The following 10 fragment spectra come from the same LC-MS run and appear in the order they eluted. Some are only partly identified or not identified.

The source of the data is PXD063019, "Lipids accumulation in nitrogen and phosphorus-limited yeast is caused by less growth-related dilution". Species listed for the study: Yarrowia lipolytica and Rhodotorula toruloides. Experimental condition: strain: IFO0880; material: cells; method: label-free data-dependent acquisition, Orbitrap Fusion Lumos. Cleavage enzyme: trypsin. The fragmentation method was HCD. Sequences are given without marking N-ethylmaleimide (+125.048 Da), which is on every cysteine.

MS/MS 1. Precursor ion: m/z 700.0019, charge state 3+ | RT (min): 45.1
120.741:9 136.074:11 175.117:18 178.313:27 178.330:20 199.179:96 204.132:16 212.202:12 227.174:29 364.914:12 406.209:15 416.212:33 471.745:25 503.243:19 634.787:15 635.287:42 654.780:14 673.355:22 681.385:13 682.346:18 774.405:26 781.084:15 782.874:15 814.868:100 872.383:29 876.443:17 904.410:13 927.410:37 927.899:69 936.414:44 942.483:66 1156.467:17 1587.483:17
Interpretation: LIQDPSMHSM[+15.9949]PATGLSPDGK
Estimated probability: 50%
Alternatives: LIQDPSM[+15.9949]HSMPATGLSPDGK (confidence 40%)
Fragment assignments (best match):
a2: 199.179
y2: 204.132
b2: 227.174
y4: 416.212
y10²⁺: 471.745
y5: 503.243
y7: 673.355
y8: 774.405
y16-CH4SO²⁺: 782.874
y16²⁺: 814.868
y17²⁺: 872.383
y18-CH4SO²⁺: 904.410
y18-H2O²⁺: 927.410
y18-NH3²⁺: 927.899
y18²⁺: 936.414
y10: 942.483

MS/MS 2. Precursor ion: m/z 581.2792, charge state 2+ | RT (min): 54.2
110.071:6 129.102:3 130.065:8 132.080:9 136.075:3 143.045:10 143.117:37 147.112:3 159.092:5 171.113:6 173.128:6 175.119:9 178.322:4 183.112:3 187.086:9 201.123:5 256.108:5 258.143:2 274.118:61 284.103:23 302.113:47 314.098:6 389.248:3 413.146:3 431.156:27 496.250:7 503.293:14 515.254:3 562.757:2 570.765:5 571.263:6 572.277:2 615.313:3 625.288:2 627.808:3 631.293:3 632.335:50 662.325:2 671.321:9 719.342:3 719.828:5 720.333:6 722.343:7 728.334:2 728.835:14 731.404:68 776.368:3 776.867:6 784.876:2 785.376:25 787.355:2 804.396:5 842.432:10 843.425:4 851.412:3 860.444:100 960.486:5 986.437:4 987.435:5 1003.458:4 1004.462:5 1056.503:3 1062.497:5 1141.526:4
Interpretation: DWEVENTLR
Estimated probability: 99%
Alternatives: nothing close
Theoretical neutral mass: 1160.5462 Da; Matched intensity: 61%
Fragment assignments:
Imm-W: 159.092
y1: 175.119
a2: 274.118
b2-H2O: 284.103
b2: 302.113
y3: 389.248
b3-H2O: 413.146
b3: 431.156
y4: 503.293
y8-NH3²⁺: 515.254
parent-H2O²⁺: 572.277
y5-NH3: 615.313
y5: 632.335
y6: 731.404
y7-H2O: 842.432
y7-NH3: 843.425
y7: 860.444
b8: 987.435

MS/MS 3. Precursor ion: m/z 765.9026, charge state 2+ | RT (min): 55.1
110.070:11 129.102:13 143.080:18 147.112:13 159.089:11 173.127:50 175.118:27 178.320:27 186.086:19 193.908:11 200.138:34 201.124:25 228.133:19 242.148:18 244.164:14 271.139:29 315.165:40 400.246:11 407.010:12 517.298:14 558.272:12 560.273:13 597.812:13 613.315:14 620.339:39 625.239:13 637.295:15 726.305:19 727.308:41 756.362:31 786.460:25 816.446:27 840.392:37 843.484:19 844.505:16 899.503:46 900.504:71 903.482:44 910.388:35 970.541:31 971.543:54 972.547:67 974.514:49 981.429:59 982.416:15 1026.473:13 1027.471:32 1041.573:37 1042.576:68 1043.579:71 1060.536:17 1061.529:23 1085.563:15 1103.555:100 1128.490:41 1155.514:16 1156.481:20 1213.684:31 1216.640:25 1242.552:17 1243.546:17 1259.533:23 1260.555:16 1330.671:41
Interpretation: TVNIEASGEIQELK
Estimated probability: 99%
Alternatives: nothing close
Theoretical neutral mass: 1529.7937 Da; Matched intensity: 24%
Fragment assignments:
y1-H2O: 129.102
y1: 147.112
a2: 173.127
b2: 201.124
b3: 315.165
y4: 517.298
y7: 816.446
y8: 903.482
y9: 974.514
y10: 1103.555
y11: 1216.640
y12: 1330.671
Likely interfering peptide: GGAMGLAAGGAGAVALQR [z=2] - y1 175.118, b3 186.086, b7 558.272, y10 899.503, y11 970.541, y12 1041.573

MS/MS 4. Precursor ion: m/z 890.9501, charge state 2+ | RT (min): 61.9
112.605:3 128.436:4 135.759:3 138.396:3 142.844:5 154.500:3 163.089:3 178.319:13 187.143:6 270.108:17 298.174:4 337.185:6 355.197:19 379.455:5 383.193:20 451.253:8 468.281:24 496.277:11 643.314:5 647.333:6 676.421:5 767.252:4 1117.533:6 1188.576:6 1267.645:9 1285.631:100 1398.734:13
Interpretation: GPDILPATEGLEEGSPAK
Estimated probability: 90%
Alternatives: nothing close
Theoretical neutral mass: 1779.8891 Da; Matched intensity: 73%
Fragment assignments:
b3: 270.108
y3-NH3: 298.174
a4: 355.197
b4: 383.193
a5: 468.281
b5: 496.277
y13²⁺: 643.314
y11: 1117.533
y12: 1188.576
y13: 1285.631
y14: 1398.734

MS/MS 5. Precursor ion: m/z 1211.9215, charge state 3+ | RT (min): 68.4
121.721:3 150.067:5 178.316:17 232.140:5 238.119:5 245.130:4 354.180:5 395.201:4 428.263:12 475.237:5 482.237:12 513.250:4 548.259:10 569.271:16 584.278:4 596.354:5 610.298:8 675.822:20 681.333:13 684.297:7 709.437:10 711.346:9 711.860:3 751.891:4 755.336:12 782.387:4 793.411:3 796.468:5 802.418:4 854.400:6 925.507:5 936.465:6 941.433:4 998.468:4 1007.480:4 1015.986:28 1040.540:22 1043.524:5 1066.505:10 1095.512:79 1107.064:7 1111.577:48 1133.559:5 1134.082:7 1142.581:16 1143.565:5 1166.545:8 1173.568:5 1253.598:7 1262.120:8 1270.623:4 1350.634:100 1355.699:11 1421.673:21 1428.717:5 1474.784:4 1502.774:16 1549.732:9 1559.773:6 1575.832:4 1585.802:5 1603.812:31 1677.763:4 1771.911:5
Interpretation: RAVTPALSEDAPFFTPAGQQQAPSAPGSVADSSYGR
Estimated probability: 99%
Alternatives: nothing close
Theoretical neutral mass: 3632.7496 Da; Matched intensity: 86%
Fragment assignments:
y2: 232.140
internal PF: 245.130
internal PAGQ: 354.180
y3: 395.201
b4: 428.263
y4: 482.237
y11²⁺: 548.259
y5: 569.271
b6: 596.354
internal PAGQQQ: 610.298
y14²⁺: 675.822
y6: 684.297
b7: 709.437
y15²⁺: 711.346
b14²⁺: 751.891
y7: 755.336
b15-H2O²⁺: 793.411
b8: 796.468
b15²⁺: 802.418
y8: 854.400
b9: 925.507
y9: 941.433
y10: 998.468
y21-NH3²⁺: 1007.480
y21²⁺: 1015.986
b10: 1040.540
y22²⁺: 1066.505
y11: 1095.512
b21²⁺: 1107.064
b11: 1111.577
b22-H2O²⁺: 1133.559
b22²⁺: 1142.581
y12: 1166.545
y13: 1253.598
y25²⁺: 1262.120
y14: 1350.634
b13: 1355.699
y15: 1421.673
a14: 1474.784
b14: 1502.774
y16: 1549.732
a15: 1575.832
b15-H2O: 1585.802
b15: 1603.812
y17: 1677.763
b17: 1771.911

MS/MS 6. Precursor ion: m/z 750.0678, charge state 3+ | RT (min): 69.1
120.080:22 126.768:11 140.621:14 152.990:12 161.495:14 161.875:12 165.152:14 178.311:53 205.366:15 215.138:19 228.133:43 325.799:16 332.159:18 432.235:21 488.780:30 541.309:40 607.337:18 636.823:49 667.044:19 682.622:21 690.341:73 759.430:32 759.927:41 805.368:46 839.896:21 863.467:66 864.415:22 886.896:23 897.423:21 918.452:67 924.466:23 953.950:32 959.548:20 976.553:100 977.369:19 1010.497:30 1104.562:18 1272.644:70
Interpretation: RAAIEPPQLPASVLDPTSTER
Estimated probability: 90%
Alternatives: nothing close
Theoretical neutral mass: 2247.1859 Da; Matched intensity: 51%
Fragment assignments:
b8²⁺: 432.235
b9²⁺: 488.780
b5: 541.309
b12-H2O²⁺: 607.337
y12²⁺: 636.823
y6: 690.341
y7: 805.368
b8: 863.467
y8: 918.452
b9: 976.553
y10: 1104.562
y12: 1272.644

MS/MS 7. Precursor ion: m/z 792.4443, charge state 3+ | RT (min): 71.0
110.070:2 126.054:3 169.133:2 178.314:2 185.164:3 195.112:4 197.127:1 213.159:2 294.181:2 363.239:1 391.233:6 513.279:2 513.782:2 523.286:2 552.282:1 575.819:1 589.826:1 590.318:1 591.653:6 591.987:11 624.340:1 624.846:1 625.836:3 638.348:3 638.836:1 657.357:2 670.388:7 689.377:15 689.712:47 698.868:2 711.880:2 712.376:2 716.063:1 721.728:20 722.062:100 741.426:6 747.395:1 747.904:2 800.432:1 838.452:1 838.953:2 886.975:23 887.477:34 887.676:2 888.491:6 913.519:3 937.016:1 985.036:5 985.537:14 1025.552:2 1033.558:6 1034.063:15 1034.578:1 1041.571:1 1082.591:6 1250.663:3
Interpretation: IVPPPVPPSQLPQHFAPTPLSR
Estimated probability: 90%
Alternatives: nothing close
Theoretical neutral mass: 2374.3161 Da; Matched intensity: 36%
Fragment assignments:
Imm-H: 110.070
a2: 185.164
b2: 213.159
y9²⁺: 513.279
y9²⁺ 13C: 513.782
y11²⁺: 625.836
y6: 670.388
y19³⁺: 689.377
y20³⁺: 721.728
y7: 741.426
y15²⁺: 838.452
y15²⁺ 13C: 838.953
y16²⁺: 886.975
y16²⁺ 13C: 887.477
y8: 888.491
y18²⁺: 985.036
y9: 1025.552
y19²⁺: 1033.558
y11: 1250.663

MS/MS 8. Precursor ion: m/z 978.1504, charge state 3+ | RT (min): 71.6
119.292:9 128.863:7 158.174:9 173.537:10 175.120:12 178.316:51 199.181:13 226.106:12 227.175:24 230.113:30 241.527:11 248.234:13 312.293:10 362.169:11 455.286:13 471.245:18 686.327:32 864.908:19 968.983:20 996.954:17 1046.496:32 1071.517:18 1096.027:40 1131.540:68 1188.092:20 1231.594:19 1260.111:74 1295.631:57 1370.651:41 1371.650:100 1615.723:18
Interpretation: SAALAGSLAVVEQNDLYRPGQAGESWDK
Estimated probability: 90%
Alternatives: nothing close
Theoretical neutral mass: 2931.4363 Da; Matched intensity: 43%
Fragment assignments:
b3: 230.113
y17²⁺: 996.954
y18²⁺: 1046.496
y19²⁺: 1096.027
y20²⁺: 1131.540
y21²⁺: 1188.092
y22²⁺: 1231.594
y23²⁺: 1260.111
y24²⁺: 1295.631

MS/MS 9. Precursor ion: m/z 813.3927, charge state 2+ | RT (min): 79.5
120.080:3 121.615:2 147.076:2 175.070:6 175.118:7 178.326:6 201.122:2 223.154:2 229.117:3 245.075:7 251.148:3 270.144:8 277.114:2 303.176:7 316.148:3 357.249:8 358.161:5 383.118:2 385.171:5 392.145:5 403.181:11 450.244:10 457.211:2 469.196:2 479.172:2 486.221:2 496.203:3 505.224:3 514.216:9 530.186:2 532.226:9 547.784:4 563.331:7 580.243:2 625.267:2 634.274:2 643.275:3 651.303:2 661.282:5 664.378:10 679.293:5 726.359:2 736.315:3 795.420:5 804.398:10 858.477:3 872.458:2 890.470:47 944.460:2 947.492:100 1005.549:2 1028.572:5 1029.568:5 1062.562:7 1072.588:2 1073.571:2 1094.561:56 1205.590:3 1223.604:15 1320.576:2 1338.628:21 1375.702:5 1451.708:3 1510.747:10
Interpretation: SSLDEFGPETLFQR
Estimated probability: 99%
Alternatives: nothing close
Theoretical neutral mass: 1624.7733 Da; Matched intensity: 77%
Fragment assignments:
Imm-F: 120.080
a2: 147.076
b2: 175.070
y1: 175.118
internal SL: 201.122
internal LD: 229.117
internal DE: 245.075
b3-H2O: 270.144
y2: 303.176
internal SLD: 316.148
internal LDE: 358.161
b4-H2O: 385.171
internal DEF: 392.145
b4: 403.181
y3: 450.244
b5-H2O: 514.216
b5: 532.226
y9²⁺: 547.784
y4: 563.331
b6-H2O: 661.282
y5: 664.378
b6: 679.293
y12²⁺: 726.359
b7: 736.315
y7-H2O: 872.458
y7: 890.470
y8: 947.492
y9: 1094.561
y10-H2O: 1205.590
y10: 1223.604
y11: 1338.628
y12: 1451.708

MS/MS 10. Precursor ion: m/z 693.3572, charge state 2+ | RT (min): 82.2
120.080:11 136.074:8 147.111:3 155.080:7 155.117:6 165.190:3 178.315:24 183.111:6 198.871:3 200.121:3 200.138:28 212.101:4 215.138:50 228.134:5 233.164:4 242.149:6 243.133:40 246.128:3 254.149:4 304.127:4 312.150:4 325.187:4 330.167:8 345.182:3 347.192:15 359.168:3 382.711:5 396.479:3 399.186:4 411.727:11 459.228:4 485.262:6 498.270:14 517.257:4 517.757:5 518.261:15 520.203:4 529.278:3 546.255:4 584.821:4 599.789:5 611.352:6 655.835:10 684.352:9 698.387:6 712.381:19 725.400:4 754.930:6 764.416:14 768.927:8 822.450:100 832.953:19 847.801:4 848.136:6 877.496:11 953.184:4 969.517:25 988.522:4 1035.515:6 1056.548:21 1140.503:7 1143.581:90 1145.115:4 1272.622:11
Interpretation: LESSFPNIGFFK
Estimated probability: 99%
Alternatives: nothing close
Theoretical neutral mass: 1384.7027 Da; Matched intensity: 63%
Fragment assignments:
Imm-F: 120.080
y1: 147.111
internal NI-CO: 200.138
internal PN: 212.101
a2: 215.138
internal NI: 228.134
b2: 243.133
internal PNI: 325.187
b3: 330.167
internal FPN: 359.168
b4-H2O: 399.186
y7²⁺: 411.727
y8²⁺: 485.262
y4: 498.270
internal PNIGF: 529.278
b5-H2O: 546.255
y5: 611.352
parent-H2O²⁺: 684.352
y6: 725.400
y7: 822.450
y8: 969.517
y9: 1056.548
y10: 1143.581
y11: 1272.622